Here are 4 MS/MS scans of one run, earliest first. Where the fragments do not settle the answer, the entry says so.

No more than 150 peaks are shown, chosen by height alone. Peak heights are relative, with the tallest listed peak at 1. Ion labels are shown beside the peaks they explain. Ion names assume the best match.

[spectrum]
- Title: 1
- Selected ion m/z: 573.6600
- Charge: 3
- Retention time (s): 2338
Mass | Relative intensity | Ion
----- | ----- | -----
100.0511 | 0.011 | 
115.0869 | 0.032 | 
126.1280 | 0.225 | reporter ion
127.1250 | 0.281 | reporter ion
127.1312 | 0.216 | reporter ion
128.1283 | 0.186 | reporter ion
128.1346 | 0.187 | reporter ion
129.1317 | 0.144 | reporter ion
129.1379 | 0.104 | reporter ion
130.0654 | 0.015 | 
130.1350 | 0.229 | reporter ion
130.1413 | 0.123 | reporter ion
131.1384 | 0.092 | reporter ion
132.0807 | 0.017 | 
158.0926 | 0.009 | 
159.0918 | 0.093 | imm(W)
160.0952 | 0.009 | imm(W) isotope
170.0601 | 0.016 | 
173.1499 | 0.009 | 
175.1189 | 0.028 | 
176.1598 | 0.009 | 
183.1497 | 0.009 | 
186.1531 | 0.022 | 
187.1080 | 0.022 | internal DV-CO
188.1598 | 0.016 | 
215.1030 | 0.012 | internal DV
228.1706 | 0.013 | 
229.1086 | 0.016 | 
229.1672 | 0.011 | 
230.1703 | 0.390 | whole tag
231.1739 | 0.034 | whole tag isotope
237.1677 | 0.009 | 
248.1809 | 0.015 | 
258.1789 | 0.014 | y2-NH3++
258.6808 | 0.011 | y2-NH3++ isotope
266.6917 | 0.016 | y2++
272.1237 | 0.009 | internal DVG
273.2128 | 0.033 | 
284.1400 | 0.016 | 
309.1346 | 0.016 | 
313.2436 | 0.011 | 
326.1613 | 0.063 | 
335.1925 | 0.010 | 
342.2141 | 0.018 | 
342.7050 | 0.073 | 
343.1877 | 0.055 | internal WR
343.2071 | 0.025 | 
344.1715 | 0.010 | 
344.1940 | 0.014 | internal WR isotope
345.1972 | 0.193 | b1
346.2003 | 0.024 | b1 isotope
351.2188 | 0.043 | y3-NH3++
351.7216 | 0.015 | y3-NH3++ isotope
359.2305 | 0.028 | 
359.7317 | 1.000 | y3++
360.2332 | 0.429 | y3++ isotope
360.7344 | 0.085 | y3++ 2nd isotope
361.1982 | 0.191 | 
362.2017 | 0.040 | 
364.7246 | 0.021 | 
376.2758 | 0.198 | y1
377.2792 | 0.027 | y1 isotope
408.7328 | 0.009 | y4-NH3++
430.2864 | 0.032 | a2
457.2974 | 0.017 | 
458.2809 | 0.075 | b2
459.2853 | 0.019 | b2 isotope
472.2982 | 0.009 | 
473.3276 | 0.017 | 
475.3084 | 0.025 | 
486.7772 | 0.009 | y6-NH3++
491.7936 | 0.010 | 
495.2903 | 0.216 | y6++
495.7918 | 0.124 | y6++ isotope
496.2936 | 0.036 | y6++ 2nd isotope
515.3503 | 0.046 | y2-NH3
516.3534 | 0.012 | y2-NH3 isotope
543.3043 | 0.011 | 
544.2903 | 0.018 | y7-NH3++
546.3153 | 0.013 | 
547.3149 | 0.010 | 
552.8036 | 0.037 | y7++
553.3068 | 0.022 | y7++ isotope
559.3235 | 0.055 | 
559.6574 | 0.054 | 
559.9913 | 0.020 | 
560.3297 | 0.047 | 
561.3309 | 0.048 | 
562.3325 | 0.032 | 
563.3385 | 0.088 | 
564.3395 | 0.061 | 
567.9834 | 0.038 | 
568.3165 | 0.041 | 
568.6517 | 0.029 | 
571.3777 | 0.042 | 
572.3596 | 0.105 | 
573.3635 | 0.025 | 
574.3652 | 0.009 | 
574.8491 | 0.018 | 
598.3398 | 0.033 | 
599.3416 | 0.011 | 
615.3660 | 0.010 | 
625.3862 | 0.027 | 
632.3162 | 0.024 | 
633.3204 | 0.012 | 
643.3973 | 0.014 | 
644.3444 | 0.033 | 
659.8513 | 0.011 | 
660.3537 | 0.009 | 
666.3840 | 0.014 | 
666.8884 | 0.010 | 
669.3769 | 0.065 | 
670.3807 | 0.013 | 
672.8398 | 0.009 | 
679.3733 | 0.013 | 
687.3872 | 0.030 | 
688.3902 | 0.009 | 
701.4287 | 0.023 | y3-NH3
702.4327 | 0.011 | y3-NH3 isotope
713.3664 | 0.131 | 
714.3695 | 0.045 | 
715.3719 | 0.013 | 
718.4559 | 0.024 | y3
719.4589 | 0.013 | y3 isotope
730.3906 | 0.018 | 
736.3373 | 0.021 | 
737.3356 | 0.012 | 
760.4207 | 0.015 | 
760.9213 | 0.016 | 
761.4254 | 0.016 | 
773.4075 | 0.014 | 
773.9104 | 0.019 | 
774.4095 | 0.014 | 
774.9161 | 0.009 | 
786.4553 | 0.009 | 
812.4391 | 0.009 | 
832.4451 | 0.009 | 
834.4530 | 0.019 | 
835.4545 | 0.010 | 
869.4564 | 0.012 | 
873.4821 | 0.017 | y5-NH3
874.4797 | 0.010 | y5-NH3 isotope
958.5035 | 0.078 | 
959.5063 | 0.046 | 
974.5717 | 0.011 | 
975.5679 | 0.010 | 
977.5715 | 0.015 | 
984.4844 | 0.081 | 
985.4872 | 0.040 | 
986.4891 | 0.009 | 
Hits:
- (tmt)-DLRDVGDWRK(tmt) picked at isotope +1: probable
Mods: a TMT 6/10/11-plex tag on the N-terminus and a TMT 6/10/11-plex tag on K10 | Chemical formula: C70[13C]8H126N20[15N]2O21 | Calculated mass: 1716.9677 Da | Species: Mus musculus

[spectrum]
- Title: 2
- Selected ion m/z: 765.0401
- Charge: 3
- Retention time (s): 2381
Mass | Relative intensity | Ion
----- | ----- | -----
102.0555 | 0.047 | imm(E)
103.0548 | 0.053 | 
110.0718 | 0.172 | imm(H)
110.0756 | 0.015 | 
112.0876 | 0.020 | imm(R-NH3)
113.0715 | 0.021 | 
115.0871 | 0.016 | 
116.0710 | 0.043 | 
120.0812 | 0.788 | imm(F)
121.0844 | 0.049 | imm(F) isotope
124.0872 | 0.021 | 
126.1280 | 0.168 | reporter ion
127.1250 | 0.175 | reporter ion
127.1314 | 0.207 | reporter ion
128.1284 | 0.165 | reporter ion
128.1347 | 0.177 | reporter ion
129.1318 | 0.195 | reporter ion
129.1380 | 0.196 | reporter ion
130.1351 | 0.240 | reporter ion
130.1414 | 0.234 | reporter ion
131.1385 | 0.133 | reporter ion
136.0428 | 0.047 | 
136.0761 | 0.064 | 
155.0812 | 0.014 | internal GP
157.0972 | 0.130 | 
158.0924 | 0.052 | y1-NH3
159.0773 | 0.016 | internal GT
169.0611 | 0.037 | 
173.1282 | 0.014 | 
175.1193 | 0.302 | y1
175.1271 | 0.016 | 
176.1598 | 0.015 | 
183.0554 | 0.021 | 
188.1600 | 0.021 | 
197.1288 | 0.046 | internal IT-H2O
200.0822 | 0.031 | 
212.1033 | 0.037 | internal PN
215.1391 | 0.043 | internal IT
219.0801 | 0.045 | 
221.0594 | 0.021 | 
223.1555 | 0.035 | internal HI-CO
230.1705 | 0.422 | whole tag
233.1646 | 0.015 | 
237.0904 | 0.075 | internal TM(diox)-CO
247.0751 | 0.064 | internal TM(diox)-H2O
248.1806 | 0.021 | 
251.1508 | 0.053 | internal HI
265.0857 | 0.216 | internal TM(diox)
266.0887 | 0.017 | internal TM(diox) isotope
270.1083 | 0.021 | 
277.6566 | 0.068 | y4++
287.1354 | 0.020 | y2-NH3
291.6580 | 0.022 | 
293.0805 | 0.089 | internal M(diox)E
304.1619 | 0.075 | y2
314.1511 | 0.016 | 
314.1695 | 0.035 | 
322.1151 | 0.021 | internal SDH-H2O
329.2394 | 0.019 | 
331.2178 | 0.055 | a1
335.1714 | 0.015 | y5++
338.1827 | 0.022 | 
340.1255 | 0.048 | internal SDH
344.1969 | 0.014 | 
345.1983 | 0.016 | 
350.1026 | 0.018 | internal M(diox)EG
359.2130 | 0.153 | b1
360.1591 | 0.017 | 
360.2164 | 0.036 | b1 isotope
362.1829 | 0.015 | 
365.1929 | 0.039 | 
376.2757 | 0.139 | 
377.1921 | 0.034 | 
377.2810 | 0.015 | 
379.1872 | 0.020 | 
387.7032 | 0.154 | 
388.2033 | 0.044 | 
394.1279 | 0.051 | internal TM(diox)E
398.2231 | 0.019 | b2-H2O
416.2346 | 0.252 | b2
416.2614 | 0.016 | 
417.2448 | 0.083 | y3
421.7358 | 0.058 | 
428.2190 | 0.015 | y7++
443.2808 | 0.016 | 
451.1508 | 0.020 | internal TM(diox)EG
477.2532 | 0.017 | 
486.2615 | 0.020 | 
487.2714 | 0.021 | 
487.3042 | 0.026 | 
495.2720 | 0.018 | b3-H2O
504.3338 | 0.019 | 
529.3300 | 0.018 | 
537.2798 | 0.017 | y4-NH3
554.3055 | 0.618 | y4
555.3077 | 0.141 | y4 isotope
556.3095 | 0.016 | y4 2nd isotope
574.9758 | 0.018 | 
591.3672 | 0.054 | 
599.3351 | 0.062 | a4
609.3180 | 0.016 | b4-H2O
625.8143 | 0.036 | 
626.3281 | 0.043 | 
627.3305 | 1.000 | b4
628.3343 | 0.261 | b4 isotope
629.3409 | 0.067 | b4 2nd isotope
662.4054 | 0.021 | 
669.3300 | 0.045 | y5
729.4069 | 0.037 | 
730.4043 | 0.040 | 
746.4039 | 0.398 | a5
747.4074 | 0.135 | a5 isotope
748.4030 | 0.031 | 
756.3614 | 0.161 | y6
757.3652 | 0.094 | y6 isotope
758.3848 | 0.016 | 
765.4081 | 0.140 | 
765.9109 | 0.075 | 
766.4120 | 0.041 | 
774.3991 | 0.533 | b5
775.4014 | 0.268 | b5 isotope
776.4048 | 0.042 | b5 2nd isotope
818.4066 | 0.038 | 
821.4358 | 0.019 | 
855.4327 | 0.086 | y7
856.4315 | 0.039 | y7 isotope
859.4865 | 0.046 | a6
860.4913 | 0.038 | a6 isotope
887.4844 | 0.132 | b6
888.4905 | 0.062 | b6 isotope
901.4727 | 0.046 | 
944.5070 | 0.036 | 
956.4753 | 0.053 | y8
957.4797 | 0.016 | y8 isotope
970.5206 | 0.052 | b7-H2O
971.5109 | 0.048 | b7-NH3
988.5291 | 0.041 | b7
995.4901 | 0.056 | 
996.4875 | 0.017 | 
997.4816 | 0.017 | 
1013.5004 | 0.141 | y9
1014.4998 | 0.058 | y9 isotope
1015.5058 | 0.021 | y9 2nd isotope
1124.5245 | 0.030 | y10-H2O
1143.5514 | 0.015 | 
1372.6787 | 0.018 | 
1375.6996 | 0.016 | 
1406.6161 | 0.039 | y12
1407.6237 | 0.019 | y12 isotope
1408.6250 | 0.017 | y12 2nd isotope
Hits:
- (tmt)-EGPNFITM(diox)EGTVSDHIER: probable
Mods: a TMT 6/10/11-plex tag on the N-terminus and dioxidation on M8 | Chemical formula: C94[13C]4H154N25[15N]O35S | Calculated mass: 2292.0895 Da | Precursor mass error: +3.9 ppm | Species: Mus musculus

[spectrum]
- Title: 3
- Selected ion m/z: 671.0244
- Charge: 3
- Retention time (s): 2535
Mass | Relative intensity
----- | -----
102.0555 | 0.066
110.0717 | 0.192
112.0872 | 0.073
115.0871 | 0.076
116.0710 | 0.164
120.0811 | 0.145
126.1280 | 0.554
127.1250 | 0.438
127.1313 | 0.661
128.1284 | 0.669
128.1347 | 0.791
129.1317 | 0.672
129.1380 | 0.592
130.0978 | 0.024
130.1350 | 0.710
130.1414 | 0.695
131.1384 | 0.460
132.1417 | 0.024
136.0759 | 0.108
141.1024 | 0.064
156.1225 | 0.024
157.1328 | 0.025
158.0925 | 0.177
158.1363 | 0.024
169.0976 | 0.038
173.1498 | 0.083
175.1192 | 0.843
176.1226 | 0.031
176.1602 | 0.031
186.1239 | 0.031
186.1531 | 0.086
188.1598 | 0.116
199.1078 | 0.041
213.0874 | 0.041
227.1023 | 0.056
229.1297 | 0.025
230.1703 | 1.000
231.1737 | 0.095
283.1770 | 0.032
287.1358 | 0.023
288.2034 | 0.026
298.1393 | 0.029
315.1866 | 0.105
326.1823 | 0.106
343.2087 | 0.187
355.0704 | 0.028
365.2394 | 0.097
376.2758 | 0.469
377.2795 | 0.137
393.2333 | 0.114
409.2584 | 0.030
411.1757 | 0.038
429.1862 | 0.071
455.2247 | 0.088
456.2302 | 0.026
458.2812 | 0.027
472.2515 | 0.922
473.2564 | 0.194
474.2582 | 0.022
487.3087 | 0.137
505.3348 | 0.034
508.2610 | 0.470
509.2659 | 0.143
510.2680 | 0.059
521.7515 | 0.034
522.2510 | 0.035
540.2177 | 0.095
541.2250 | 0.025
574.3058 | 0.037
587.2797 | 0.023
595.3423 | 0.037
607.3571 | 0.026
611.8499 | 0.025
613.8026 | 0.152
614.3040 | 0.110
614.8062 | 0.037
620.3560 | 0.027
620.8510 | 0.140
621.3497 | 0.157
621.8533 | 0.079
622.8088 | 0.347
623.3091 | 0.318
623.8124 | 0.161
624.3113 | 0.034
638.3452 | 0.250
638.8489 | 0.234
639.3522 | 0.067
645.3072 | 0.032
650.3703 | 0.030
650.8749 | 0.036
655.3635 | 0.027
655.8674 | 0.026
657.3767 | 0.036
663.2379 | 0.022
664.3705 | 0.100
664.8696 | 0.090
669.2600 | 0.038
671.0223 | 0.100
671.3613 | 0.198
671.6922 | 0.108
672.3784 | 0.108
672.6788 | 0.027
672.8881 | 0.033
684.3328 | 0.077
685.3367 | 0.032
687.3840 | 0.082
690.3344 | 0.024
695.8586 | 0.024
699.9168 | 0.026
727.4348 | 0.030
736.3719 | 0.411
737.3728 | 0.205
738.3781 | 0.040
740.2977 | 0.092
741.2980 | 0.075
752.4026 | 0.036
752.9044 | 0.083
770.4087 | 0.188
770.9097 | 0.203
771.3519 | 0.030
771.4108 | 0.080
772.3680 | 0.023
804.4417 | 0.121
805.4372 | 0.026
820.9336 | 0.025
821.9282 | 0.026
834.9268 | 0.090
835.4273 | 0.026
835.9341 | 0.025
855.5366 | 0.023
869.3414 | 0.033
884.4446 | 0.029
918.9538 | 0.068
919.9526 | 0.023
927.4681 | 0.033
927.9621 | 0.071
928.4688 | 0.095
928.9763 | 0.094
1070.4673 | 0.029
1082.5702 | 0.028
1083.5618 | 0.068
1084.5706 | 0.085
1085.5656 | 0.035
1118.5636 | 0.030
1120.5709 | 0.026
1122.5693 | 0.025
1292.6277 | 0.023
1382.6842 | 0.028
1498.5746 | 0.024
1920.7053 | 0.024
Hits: unknown

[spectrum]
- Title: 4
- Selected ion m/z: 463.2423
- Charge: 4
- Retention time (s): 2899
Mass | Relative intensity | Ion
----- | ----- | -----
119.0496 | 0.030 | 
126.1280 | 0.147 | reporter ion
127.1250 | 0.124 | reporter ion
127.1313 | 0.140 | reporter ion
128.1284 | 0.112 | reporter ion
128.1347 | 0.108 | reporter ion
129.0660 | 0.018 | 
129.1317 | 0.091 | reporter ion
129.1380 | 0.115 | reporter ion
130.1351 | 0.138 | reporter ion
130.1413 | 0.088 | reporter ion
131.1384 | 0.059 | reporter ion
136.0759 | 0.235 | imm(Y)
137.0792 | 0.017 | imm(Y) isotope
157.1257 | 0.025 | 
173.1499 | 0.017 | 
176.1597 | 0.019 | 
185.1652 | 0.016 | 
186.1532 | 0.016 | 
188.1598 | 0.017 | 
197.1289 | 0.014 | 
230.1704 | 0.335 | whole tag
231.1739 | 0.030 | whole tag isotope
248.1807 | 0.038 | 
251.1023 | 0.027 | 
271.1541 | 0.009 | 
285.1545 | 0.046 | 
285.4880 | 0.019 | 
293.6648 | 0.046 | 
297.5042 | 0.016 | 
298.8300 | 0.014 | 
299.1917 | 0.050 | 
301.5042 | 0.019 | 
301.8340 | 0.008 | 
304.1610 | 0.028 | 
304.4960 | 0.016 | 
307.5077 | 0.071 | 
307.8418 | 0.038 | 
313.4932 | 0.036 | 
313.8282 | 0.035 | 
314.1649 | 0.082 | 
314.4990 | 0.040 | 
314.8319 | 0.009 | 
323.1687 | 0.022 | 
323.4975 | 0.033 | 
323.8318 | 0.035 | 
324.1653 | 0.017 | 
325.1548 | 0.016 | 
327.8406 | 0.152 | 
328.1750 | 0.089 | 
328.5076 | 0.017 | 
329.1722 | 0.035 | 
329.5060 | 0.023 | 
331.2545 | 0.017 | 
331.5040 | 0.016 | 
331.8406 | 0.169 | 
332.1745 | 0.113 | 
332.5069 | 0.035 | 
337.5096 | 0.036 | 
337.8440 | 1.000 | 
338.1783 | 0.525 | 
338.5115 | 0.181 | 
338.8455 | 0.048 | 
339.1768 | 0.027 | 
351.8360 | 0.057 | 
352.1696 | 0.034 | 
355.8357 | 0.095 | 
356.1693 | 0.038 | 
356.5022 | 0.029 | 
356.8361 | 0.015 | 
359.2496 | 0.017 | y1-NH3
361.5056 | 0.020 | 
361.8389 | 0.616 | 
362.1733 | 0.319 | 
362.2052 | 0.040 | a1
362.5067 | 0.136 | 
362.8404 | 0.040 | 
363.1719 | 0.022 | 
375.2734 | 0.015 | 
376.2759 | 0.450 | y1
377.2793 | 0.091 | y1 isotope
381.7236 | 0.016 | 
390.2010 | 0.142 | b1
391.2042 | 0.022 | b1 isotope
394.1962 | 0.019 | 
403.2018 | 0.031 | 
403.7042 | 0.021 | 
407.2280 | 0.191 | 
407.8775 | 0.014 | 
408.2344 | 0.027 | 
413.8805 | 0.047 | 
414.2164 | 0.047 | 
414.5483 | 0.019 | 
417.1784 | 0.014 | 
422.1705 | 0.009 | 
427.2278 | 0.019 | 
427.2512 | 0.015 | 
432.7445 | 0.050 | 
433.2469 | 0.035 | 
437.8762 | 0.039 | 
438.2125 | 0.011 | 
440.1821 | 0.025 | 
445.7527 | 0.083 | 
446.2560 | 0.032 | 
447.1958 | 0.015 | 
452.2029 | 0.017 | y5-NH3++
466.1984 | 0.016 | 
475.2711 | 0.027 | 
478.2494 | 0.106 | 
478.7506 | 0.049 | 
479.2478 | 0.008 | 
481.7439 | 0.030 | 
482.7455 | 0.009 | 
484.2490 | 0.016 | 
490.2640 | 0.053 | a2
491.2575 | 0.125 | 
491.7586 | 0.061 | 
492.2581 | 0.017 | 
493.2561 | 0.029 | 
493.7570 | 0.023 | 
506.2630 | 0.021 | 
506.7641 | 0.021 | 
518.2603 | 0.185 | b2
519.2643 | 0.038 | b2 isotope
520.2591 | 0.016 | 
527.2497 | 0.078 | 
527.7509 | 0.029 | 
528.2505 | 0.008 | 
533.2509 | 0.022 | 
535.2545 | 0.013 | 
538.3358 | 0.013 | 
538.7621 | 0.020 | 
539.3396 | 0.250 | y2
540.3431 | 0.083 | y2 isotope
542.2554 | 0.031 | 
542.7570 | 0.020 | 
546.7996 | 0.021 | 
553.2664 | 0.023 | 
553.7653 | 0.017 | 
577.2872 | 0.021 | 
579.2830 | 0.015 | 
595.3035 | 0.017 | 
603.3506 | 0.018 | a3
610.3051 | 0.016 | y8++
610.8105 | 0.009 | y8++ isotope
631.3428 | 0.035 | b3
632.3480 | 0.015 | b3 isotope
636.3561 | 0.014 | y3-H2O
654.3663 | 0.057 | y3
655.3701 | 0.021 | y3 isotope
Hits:
- (tmt)-C(cam)QILVSDIDYK(tmt) plus a calcium ion in place of two protons (+37.947 Da), site not determined: probable
Species: Mus musculus

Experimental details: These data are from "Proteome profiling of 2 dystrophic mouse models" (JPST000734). The biological source of the sample is Mus musculus. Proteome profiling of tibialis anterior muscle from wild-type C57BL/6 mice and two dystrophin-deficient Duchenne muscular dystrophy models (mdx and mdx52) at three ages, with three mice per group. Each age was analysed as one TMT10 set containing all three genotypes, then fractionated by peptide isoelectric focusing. Sample details: strain: C57BL/6 background; material: tibialis anterior muscle; health: mixed: healthy and Duchenne muscular dystrophy models; time: 80 weeks of age; multiplexed genotypes: wild type, mdx, mdx52 (3 mice each); fraction: IEF fraction 36. Protease: trypsin. How were the spectra acquired? On Q Exactive, using HCD.